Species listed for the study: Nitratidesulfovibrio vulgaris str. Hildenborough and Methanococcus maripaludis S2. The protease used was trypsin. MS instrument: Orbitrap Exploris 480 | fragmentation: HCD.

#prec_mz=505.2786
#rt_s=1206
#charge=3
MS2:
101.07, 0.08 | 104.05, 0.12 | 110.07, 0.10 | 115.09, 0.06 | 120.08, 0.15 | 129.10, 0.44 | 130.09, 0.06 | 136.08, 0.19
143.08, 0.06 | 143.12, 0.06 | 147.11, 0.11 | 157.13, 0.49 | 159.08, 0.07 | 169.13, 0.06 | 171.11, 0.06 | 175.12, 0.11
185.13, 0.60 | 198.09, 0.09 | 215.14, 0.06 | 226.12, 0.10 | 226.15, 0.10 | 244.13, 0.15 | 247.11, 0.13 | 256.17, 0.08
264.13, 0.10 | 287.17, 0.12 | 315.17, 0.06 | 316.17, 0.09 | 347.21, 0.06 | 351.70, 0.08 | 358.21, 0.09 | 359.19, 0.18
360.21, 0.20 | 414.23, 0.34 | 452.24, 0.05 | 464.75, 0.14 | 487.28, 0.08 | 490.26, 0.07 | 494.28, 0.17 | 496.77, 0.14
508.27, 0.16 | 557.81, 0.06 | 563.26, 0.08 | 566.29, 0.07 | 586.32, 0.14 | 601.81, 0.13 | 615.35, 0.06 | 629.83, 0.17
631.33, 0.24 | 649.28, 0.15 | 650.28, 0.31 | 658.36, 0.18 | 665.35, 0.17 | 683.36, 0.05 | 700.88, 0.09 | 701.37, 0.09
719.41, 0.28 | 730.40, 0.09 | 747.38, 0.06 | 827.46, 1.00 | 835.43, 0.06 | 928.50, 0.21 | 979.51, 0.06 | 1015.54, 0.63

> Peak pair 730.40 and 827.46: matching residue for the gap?
Gap: 97.06 | Match: proline (P) | Residue mass: 97.05

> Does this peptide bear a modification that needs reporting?
Nope.

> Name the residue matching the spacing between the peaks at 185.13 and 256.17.
gap=71.04; residue=alanine (A); residue mass=71.04

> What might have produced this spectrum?
IAASGVSTPVHFTAR
How sure: 99%

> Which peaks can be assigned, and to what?
110.07	imm. H
115.09	int AA-CO
120.08	imm. F
143.08	int AA
157.13	a2
159.08	int AS
175.12	y1
185.13	b2
226.12	int SGV-H2O
244.13	int SGV
256.17	b3
315.17	int ASGV
316.17	y5++
347.21	y3
414.23	y7++
464.75	y8++
494.28	y4
508.27	y9++
557.81	y10++
629.83	y12++
631.33	y5
665.35	y13++
700.88	y14++
701.37	y14++ M+1
730.40	y6
827.46	y7
928.50	y8
1015.54	y9

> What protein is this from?
Diaminopimelate epimerase (DVU_2746, Q727V8, Nitratidesulfovibrio vulgaris), residues 96 to 110.

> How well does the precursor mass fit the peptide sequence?
Calculated m/z 505.2756 implies an error of +6.0 ppm.